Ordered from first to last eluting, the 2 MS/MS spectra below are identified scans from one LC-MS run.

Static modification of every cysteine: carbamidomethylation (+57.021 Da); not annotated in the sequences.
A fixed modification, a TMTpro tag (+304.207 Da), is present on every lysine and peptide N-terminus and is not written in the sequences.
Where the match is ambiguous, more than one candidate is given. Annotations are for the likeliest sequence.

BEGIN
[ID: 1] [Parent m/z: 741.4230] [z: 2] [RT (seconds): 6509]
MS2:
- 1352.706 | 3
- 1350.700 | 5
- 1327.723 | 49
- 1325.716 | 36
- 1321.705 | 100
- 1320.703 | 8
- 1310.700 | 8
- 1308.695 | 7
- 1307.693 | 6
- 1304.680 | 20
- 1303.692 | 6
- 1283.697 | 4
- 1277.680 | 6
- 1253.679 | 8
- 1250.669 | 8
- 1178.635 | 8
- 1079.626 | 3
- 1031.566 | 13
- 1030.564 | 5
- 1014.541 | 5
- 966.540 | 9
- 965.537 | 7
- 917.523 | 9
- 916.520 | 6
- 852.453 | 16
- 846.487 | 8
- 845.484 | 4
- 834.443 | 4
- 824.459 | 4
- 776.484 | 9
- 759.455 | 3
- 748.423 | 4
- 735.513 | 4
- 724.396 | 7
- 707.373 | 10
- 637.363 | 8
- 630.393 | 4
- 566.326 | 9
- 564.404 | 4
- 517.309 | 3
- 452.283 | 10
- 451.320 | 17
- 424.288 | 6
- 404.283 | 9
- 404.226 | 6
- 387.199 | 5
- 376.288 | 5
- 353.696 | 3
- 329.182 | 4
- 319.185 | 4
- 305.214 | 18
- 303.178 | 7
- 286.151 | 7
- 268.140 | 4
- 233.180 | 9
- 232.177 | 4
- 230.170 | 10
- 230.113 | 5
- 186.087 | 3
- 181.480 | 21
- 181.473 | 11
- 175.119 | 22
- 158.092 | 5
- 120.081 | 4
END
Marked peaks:
120.081  Imm-F
158.092  y1-NH3+
175.119  y1+
286.151  y2-NH3+
303.178  y2+
305.214  cleaved tag
329.182  internal-SQL
387.199  y3-NH3+
404.226  y3+
424.288  a1+
452.283  b1+
517.309  y4+
566.326  b2+
630.393  y5+
637.363  b3+
707.373  b4-NH3+
724.396  b4+
824.459  a5+
834.443  b5-H2O+
845.484  y7+
852.453  b5+
916.520  y8+
965.537  b6+
1030.564  y9+
Leading candidate: FNASQLITQR
Estimated probability: 99%
Bonds covered: 9 of 9
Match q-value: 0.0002
From protein: Prohibitin-2 (PHB2, Q99623)
Position in protein: 148-157
Order not shown by the fragments: none

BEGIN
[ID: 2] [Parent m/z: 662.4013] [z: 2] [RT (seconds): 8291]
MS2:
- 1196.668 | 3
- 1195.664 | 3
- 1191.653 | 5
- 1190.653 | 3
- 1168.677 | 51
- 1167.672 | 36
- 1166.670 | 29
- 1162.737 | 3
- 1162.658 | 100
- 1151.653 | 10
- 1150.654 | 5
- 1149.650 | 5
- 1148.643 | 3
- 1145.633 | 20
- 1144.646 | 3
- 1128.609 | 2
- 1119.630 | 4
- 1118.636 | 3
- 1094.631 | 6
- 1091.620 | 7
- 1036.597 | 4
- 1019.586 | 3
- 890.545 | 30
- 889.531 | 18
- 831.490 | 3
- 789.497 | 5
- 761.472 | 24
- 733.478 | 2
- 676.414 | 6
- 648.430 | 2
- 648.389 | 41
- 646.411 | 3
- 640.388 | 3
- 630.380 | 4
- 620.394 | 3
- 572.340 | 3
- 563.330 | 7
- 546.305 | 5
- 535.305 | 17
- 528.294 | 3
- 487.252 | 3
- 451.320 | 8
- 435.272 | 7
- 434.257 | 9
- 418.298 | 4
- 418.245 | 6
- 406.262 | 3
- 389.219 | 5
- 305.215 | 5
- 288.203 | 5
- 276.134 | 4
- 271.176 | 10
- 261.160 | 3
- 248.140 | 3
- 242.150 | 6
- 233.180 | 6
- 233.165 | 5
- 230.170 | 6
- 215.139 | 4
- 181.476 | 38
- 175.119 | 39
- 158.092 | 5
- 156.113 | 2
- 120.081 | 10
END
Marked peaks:
120.081  Imm-F
158.092  y1-NH3+
175.119  y1+
271.176  y2-NH3+
288.203  y2+
305.215  cleaved tag
389.219  internal-IQF
406.262  a1+
418.245  y3-NH3+
434.257  b1+
435.272  y3+
535.305  b2+
546.305  y4-NH3+
563.330  y4+
620.394  a3+
630.380  b3-H2O+
648.389  b3+
676.414  y5+
733.478  a4+
761.472  b4+
789.497  y6+
889.531  b5+
890.545  y7+
1036.597  b6+
Leading candidate: ETLIQFLR
Estimated probability: 99%
Bonds covered: 7 of 7
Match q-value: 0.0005
Order not shown by the fragments: none

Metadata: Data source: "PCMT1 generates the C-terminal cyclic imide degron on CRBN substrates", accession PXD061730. Organisms in this study: Homo sapiens and Mus musculus. Experimental condition: run type: fraction series; material: hippocampus; tmt channels: wild type and Crbn knockout mice (4 each); fraction: 4. Protease: trypsin. Fragment spectra were generated by HCD and measured on Orbitrap Eclipse.